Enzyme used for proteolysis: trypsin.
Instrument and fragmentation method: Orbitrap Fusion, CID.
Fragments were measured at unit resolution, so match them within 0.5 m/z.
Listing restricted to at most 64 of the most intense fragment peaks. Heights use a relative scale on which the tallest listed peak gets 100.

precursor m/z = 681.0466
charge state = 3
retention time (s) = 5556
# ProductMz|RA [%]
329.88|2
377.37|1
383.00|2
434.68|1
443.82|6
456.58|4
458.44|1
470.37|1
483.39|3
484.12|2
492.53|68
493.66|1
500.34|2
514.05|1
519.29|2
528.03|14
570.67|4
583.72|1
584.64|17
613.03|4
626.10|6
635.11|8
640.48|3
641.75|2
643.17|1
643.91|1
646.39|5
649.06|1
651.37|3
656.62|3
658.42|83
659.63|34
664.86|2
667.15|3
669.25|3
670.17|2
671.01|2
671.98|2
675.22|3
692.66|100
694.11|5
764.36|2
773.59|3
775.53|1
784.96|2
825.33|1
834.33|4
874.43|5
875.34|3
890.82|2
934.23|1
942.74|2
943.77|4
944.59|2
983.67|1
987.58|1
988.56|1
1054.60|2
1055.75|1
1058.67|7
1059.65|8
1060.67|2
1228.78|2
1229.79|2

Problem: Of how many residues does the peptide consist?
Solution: 17 residues long.

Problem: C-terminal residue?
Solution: R, that is, arginine.

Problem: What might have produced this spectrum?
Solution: [+229.1629]-NRPALSDALTDPSVLSR (0.99)

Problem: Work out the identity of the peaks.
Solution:
329.88  y6^2
492.53  b7^2
528.03  b8^2
584.64  b9^2
635.11  b10^2
651.37  b4-NH3
658.42  y6
675.22  parent-H2O^3
692.66  b11^2
773.59  y7
834.33  b14^2
874.43  y8
875.34  y8 iso1
890.82  b15^2
1058.67  y10

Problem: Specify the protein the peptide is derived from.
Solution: Flavo-diiron protein FprA1 (PAPYR_9608, A0ABQ8UF57), residues 967 to 983.

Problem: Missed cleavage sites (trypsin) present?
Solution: No site was missed.

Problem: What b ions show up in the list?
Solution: b7, b8, b9, b10, b11, b14 and b15.

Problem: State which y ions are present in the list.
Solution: y6, y7, y8 and y10.